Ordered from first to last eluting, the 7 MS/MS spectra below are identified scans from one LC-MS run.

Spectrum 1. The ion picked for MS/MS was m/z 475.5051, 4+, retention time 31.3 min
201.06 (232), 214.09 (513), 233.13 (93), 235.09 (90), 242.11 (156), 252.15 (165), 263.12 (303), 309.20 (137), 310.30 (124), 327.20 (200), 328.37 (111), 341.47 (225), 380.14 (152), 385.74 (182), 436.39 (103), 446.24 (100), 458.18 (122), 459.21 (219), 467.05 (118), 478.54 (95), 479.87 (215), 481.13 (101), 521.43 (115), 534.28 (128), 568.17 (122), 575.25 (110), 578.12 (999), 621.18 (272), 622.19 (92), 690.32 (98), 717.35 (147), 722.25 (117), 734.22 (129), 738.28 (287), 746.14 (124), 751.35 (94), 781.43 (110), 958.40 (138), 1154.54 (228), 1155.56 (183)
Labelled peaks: 534.28 y_4, 621.18 y_5 +S, 734.22 y_6 +I, 436.39 y_7^2 +H, 958.40 y_8 +S, 479.87 y_8^2, 1154.54 y_10 +PV, 578.12 y_10^2, 385.74 y_10^3, 201.06 b_2 +IS, 717.35 a_8 or y_6-NH3, 622.19 y_5 iso1, 1155.56 y_10 iso1
Assignment: ISTAGTTIPVSHISSNWK (fairly high, 90%)
Modifications: none | Source protein: Iron-uptake system-binding protein (feuA, P40409) | Position in protein: 133-150 | Species: Bacillus subtilis

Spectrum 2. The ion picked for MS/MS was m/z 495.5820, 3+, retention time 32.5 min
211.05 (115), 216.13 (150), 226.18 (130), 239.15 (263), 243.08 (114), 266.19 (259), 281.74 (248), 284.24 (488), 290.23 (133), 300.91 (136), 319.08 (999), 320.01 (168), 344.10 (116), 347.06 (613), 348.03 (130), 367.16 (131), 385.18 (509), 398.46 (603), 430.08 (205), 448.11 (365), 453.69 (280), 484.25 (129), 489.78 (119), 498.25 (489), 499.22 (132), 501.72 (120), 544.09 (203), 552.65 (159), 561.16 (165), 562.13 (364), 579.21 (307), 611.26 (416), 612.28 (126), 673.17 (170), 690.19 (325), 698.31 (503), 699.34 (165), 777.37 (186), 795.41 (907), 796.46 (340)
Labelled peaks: 284.24 y_2 +HK, 385.18 y_3 +T, 498.25 y_4 +L, 611.26 y_5 +L, 698.31 y_6 +S, 795.41 y_7 +P, 398.46 y_7^2, 347.06 b_2 +C[Carbamidomethyl]W, 448.11 b_3 +T, 562.13 b_4 +N, 690.19 b_5 +Q, 367.16 y_3-H2O, 777.37 y_7-H2O, 430.08 b_3-H2O, 544.09 b_4-H2O, 673.17 b_5-NH3, 319.08 a_2, 266.19 y_2-H2O or y_7^3, 489.78 precursor-H2O^3, 499.22 y_4 iso1, 612.28 y_5 iso1, 699.34 y_6 iso1, 796.46 y_7 iso1
Assignment: C[Carbamidomethyl]WTNQPSLLTHK (high, 99%)
Modifications: carbamidomethylation on C1 | Source protein: Oligopeptide transport ATP-binding protein AppD (appD, P42064) | Position in protein: 299-310 | Species: Bacillus subtilis

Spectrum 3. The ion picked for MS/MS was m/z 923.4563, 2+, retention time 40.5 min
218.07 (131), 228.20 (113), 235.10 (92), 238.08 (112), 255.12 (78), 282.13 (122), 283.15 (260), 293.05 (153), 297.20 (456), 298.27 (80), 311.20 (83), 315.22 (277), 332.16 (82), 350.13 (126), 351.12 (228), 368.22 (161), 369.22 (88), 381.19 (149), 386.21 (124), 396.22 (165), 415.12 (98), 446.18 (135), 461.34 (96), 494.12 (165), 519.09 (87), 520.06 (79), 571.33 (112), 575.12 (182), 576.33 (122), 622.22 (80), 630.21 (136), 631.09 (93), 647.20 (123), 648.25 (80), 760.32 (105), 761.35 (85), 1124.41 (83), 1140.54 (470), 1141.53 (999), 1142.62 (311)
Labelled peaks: 218.07 y_2 +AK, 381.19 y_3 +Y, 494.12 y_4 +L, 622.22 y_5 +Q, 1140.54 y_10, 228.20 b_3 +GGI, 315.22 b_4 +S, 297.20 b_4-H2O, 396.22 b_5-H2O, 386.21 a_5
Assignment: GGISVYEPSGNYQLYAK (fairly high, 90%)
Modifications: none | Source protein: Exodeoxyribonuclease 7 large subunit (xseA, P54521) | Position in protein: 83-99 | Species: Bacillus subtilis

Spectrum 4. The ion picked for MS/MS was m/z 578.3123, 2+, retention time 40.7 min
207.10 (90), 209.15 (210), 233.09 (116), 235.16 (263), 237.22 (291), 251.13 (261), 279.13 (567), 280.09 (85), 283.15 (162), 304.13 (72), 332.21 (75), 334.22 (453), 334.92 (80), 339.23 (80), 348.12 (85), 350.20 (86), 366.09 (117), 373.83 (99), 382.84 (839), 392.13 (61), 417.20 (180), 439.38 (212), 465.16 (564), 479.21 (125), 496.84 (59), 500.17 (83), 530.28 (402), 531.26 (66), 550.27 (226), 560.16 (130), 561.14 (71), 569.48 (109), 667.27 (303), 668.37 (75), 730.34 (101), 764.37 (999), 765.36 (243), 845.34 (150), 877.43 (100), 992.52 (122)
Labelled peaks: 304.13 y_2 +ER, 417.20 y_3 +L, 530.28 y_4 +L, 667.27 y_5 +H, 334.22 y_5^2, 764.37 y_6 +P, 382.84 y_6^2, 877.43 y_7 +L, 439.38 y_7^2, 992.52 y_8 +D, 496.84 y_8^2, 279.13 b_2 +YD, 392.13 b_3 +L, 373.83 y_6-H2O^2, 251.13 a_2, 569.48 precursor-H2O^2, 531.26 y_4 iso1, 668.37 y_5 iso1, 765.36 y_6 iso1
Assignment: YDLPHLLER (high, 99%)
Modifications: none | Source protein: NAD-dependent protein deacetylase (cobB, O07595) | Position in protein: 133-141 | Species: Bacillus subtilis

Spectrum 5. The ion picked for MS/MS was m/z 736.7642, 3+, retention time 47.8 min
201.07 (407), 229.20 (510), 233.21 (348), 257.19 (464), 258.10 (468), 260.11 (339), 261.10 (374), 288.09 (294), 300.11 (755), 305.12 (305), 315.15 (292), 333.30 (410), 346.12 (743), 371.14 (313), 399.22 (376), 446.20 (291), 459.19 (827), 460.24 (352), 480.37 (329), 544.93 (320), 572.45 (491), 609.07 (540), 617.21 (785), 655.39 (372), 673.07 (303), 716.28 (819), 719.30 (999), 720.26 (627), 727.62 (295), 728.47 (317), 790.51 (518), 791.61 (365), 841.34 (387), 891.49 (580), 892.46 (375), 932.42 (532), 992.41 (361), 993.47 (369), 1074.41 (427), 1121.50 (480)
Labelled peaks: 346.12 y_3 +AQK, 459.19 y_4 +I, 572.45 y_5 +L, 719.30 y_6 +F, 790.51 y_7 +A, 891.49 y_8 +T, 446.20 y_8^2, 992.41 y_9 +T, 257.19 b_2 +KK, 655.39 b_6, 544.93 b_11^2, 609.07 b_13^2 +GA, 932.42 b_19^2, 229.20 a_2, 460.24 y_4 iso1, 892.46 y_8 iso1
Assignment: KKVSVIGAGFTGATTAFLIAQK (fairly high, 90%)
Modifications: none | Source protein: Malate dehydrogenase (mdh, P49814) | Position in protein: 6-27 | Species: Bacillus subtilis

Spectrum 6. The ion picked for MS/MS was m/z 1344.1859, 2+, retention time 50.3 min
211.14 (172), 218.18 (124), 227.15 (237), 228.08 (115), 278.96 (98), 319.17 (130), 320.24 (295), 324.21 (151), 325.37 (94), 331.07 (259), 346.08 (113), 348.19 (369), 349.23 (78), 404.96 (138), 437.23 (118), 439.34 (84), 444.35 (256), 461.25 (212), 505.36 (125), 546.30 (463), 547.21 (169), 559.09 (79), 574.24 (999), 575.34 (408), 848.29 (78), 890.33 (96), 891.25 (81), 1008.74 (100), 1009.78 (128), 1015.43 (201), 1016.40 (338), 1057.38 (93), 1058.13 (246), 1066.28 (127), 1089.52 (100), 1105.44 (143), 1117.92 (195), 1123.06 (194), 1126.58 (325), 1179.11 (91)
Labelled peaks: 218.18 y_2 +AK, 331.07 y_3 +L, 444.35 y_4 +L, 559.09 y_5 +D, 848.29 y_7 +C[Carbamidomethyl]E, 1105.44 y_9 +QE, 1057.38 y_19^2, 227.15 b_2 +IL, 324.21 b_3 +P, 437.23 b_4 +L, 574.24 b_5 +H, 1015.43 b_10, 1179.11 b_21^2, 546.30 a_5, 575.34 b_5 iso1
Assignment: ILPLHPESGAPLELDQEC[Carbamidomethyl]EDLLAK (high, 99%)
Modifications: carbamidomethylation on C18 | Source protein: Uncharacterized UDP-glucosyltransferase YdhE (ydhE, O05496) | Position in protein: 136-159 | Species: Bacillus subtilis

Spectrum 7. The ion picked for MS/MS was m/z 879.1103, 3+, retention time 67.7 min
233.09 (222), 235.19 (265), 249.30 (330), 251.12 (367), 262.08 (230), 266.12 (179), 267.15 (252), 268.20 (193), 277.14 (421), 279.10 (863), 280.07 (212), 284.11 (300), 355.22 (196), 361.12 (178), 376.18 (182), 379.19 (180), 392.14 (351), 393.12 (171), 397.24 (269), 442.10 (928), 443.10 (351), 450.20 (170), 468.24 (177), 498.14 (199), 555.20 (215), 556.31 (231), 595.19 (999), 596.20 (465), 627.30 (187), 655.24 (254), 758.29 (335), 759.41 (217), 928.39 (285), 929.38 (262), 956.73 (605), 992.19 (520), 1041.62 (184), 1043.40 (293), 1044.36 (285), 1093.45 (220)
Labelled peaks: 262.08 y_2 +DK, 361.12 y_3 +V, 498.14 y_4 +H, 595.19 y_5 +P, 758.29 y_6 +Y, 928.39 y_8 +GL, 1043.40 y_9 +D, 279.10 b_2 +YD, 442.10 b_3 +Y, 555.20 b_4 +L, 251.12 a_2, 443.10 b_3 iso1, 596.20 y_5 iso1
Assignment: YDYLVAPVSLWDAVDGLYPHVDK (fairly high, 90%)
Modifications: none | Source protein: AB hydrolase superfamily protein YclE (yclE, P94407) | Position in protein: 231-253 | Species: Bacillus subtilis

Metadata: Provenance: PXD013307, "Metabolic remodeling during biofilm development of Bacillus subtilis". The sample derives from Bacillus subtilis subsp. subtilis NCIB 3610 = ATCC 6051 = DSM 10. Proteins were cut into peptides with trypsin. Peptide fragmentation: HCD. Fragment masses are of low resolution, good to about 0.5 m/z.